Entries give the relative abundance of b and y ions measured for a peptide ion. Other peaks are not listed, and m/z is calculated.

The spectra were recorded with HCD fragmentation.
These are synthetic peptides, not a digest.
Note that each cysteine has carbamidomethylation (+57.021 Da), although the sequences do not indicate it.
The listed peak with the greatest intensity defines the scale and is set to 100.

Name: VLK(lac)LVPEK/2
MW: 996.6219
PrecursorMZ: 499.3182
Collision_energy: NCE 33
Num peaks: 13
147.113 13 y1
213.160 24 b2
276.155 5 y2
373.208 100 y3
393.242 4 y6^2
413.276 29 b3
449.784 8 y7^2
472.277 16 y4
526.360 7 b4
585.361 17 y5
625.428 1 b5
785.477 35 y6
898.561 8 y7

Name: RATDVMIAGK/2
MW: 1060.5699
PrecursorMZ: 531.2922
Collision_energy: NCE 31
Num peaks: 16
147.113 65 y1
204.134 100 y2
275.171 67 y3
337.668 5 b6^2
388.255 18 y4
394.210 12 b7^2
429.729 2 b8^2
444.220 28 b4
519.296 6 y5
543.289 26 b5
618.364 10 y6
674.329 78 b6
787.413 43 b7
858.450 39 b8
905.476 2 y9
915.472 21 b9

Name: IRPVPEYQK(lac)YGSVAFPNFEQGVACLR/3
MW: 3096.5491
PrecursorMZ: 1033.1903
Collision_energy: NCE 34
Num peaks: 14
175.119 100 y1
270.192 29 b2
288.203 58 y2
466.314 88 b4
592.327 64 b9^2
673.859 24 b10^2
692.409 26 b6
855.472 24 b7
983.531 59 b8
1183.647 64 b9
1346.710 30 b10
1403.732 31 b11
1660.869 36 b14
1807.938 45 b15